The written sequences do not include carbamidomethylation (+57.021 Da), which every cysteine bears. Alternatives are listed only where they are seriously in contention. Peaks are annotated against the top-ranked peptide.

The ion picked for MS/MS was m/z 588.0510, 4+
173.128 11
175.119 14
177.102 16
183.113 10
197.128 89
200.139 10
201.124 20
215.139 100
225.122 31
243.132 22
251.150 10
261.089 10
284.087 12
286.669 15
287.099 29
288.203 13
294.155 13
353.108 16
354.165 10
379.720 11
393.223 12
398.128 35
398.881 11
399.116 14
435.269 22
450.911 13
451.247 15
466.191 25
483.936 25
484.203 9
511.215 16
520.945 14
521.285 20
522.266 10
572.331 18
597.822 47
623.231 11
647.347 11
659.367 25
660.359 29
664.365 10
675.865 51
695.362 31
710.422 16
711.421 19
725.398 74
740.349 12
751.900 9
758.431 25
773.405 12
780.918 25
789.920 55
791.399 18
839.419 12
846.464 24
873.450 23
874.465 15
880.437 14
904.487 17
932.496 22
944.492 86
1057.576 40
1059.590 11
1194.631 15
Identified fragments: 175.119: y1, 215.139: a2, 225.122: b2-H2O, 243.132: b2, 251.150: int. HI, 286.669: y4++, 287.099: int. N[Deamidated]GN, 288.203: y2, 294.155: int. GVH, 354.165: b3-H2O, 379.720: y6++, 393.223: int. VGVH, 398.881: y10+++, 435.269: y3, 450.911: y12+++, 451.247: y12+++ iso1, 483.936: y13+++, 572.331: y4, 597.822: y10++, 647.347: y11++, 659.367: y5, 675.865: y12++, 725.398: y13++, 758.431: y6, 780.918: y14-H2O++, 789.920: y14++, 846.464: y15++, 873.450: y7, 880.437: b17-H2O++, 944.492: y8, 1057.576: y9, 1194.631: y10
Ranked matches:
1. ELEN[Deamidated]GNLEVGVHIADVSHFIR (prob. 70%)
2. ELENGN[Deamidated]LEVGVHIADVSHFIR (prob. 25%)
Too few site-determining ions to place the modification firmly.
Source protein: Exosome complex exonuclease RRP44 (DIS3, Q9Y2L1); Residues: 494-514; Species: Homo sapiens

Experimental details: organism=Homo sapiens. Recorded for this sample: strain: K562; treatment: none (nuclear proteome); extract: nuclear extract, FASP digest; method: label-free, SAX fractionation; fraction: SAX pH 3. Peptides were generated by digestion with trypsin. Precursor fragmentation: HCD.